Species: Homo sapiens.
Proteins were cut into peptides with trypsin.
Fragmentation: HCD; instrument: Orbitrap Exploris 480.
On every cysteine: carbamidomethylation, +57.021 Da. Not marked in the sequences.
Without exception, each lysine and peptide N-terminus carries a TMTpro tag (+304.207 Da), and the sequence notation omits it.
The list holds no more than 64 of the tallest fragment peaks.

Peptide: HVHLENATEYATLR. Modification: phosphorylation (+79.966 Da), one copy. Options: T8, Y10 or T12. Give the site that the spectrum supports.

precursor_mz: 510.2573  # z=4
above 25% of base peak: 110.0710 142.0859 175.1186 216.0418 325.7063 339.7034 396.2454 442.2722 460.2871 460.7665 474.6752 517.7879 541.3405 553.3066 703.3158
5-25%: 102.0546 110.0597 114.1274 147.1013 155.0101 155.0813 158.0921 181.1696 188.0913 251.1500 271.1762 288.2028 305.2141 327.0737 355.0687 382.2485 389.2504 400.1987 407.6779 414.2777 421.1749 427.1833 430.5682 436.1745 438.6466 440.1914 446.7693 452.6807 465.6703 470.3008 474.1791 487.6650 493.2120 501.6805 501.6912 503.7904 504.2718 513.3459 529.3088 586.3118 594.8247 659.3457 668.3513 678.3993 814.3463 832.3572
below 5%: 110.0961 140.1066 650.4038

Supporting ion data: b9²⁺ at 668.3513, y5 at 703.3158 and y6 at 832.3572. Fit: Y10, not T8. Modification at Y10 explains y3 at 389.2504 and y4 at 460.2871; modification at T12 does not. site: Y10 | peptide: HVHLENATEY[Phospho]ATLR.

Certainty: near certain, 99%
Fragment ions:
  175.1186 y1
  288.2028 y2
  389.2504 y3
  460.2871 y4
  703.3158 y5
  832.3572 y6
  442.2722 b1
  541.3405 b2
  271.1762 b2²⁺
  678.3993 b3
  339.7034 b3²⁺
  396.2454 b4²⁺
  460.7665 b5²⁺
  517.7879 b6²⁺
  553.3066 b7²⁺
  668.3513 b9²⁺
  158.0921 y1-NH3
  814.3463 y6-H2O
  407.6779 y6-H2O²⁺
  594.8247 b8-H2O²⁺
  659.3457 b9-H2O²⁺
  414.2777 a1
  513.3459 a2
  650.4038 a3
  251.1500 internal HL
  102.0546 imm(E)
  110.0710 imm(H)
  216.0418 imm(Y(ph))
  305.2141 tag ion